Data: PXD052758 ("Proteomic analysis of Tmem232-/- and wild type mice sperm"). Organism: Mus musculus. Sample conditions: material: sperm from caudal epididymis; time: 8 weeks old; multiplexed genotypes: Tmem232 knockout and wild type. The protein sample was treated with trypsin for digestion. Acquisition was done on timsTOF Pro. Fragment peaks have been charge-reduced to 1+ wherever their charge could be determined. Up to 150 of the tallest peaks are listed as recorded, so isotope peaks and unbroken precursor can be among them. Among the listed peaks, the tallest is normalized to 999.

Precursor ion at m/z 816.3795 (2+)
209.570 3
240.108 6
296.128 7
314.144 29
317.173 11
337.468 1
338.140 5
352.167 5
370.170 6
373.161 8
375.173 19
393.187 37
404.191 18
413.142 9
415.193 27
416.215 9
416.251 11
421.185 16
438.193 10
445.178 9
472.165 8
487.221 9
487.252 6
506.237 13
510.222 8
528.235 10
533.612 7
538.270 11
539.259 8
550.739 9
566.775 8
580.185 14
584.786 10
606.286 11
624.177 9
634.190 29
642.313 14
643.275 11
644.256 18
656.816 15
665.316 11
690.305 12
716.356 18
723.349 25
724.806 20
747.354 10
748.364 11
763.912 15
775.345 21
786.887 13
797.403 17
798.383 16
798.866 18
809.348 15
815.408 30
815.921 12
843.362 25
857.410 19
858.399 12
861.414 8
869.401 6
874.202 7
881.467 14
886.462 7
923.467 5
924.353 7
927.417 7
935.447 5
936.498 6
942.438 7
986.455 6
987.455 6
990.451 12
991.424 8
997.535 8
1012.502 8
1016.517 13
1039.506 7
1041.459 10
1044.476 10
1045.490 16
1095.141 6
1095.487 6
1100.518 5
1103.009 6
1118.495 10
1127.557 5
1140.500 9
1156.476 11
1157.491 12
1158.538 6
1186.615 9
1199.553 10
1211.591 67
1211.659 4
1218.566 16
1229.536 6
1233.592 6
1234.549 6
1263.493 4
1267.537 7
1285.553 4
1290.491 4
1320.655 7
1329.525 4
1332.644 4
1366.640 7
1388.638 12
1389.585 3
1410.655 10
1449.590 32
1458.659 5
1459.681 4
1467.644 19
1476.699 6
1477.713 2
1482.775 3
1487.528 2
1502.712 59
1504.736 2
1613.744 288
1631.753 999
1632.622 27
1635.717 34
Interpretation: EGPHPAWSQQVTSAH
Certainty: 85%
Also possible: something unlisted (15%)
PTMs: none; Molecular formula: C71H102N22O23; Calculated mass: 1630.7488 Da; Mass error: -2.7 ppm; Share of listed intensity explained: 52%; Bonds covered: 9 of 14; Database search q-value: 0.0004; From protein: Tensin-1 (Tns1, E9Q0S6); Residues: 765-779
Matched peaks:
314.144: y3+
393.187: a4+
415.193: y4+
421.185: b4+
487.221: b9-NH3++
550.739: b10-H2O++
606.286: y11++
642.313: y6+
723.349: y13++
747.354: a7+
775.345: b7+
857.410: y8+
990.451: b9+
1118.495: b10+
1199.553: b11-H2O+
1211.591: y11+
1388.638: b13-NH3+
1458.659: b14-H2O+
1459.681: b14-NH3+
1476.699: b14+
1477.713: b14+ 13C
1502.712: y14+
1631.753: precursor+